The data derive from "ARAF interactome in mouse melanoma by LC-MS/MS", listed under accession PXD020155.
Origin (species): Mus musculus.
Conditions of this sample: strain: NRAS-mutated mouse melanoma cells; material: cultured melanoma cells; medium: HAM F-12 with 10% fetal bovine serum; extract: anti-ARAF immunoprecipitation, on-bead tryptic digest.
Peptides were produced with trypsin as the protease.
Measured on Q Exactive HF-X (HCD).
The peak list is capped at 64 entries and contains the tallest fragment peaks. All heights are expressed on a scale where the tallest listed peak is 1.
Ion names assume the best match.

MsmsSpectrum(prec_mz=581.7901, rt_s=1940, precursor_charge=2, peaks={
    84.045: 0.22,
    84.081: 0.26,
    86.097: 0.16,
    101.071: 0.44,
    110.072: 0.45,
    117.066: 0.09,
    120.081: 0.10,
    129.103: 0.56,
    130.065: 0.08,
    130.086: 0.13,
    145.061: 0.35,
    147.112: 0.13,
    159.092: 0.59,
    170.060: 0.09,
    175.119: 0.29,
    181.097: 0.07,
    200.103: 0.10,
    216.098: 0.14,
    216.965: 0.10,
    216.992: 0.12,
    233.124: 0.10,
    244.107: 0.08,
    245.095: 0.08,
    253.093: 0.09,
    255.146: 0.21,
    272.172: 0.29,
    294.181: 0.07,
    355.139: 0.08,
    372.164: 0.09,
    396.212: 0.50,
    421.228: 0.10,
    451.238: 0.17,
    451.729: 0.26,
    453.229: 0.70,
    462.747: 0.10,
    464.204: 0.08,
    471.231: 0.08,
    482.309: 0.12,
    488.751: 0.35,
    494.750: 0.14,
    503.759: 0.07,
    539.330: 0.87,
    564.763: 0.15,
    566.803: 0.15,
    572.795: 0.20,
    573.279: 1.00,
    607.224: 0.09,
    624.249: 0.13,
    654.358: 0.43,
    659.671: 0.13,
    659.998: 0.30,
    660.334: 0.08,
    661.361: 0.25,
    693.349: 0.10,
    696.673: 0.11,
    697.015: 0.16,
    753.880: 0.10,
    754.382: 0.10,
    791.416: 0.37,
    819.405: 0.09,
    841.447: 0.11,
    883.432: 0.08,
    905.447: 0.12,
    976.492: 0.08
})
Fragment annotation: y1 +R 175.119, y2 +P 272.172, y4 +PL 482.309, y5 +G 539.330, y6 +D 654.358, y7 +H 791.416, y7^2 396.212, y9 +GQ 976.492, y9^2 488.751, b2 +WG 244.107, b3 +Q 372.164, b5 +HD 624.249, y2-17 255.146, y8-18^2 451.238, y8-17^2 451.729, b3-17 355.139, b5-17 607.224, precursor-17^2 573.279, int. HD 253.093, imm Q-17 84.045, imm L/I 86.097, imm Q 101.071, imm H 110.072, imm W 159.092
First choice: WGQHDGPLPR
Posterior probability: 0.99
Alternative assignments: n/a
Modifications: none
Precursor error: -2.0 ppm
Intensity explained: 55%
Protein: PAN2-PAN3 deadenylation complex subunit Pan3 (Pan3, Q640Q5)
Position in protein: 597-606
Species: Mus musculus
Observed mass: 1161.566 Da